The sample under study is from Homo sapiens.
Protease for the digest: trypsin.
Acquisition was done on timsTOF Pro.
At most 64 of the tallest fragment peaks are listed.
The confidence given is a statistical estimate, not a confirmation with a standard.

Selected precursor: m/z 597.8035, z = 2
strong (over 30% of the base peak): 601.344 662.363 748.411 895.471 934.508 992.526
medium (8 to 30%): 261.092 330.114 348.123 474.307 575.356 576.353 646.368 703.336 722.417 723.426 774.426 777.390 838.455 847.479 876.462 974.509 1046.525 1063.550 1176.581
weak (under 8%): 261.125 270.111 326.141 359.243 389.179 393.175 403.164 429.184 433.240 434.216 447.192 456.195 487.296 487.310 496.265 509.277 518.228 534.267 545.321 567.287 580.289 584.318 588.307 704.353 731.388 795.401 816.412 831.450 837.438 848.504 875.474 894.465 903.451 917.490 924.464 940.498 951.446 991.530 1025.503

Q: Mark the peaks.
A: 359.243 = y3 +AIR | 487.296 = y4 +Q | 601.344 = y5 +N | 748.411 = y6 +F | 847.479 = y7 +V | 934.508 = y8 +S | 1063.550 = y9 +E | 261.092 = b2 +ME | 348.123 = b3 +S | 447.192 = b4 +V | 584.318 = y5-NH3 | 731.388 = y6-NH3 | 917.490 = y8-NH3 | 1046.525 = y9-NH3 | 330.114 = b3-H2O | 429.184 = b4-H2O

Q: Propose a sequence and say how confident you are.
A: MESVFNQAIR
Match confidence: 0.99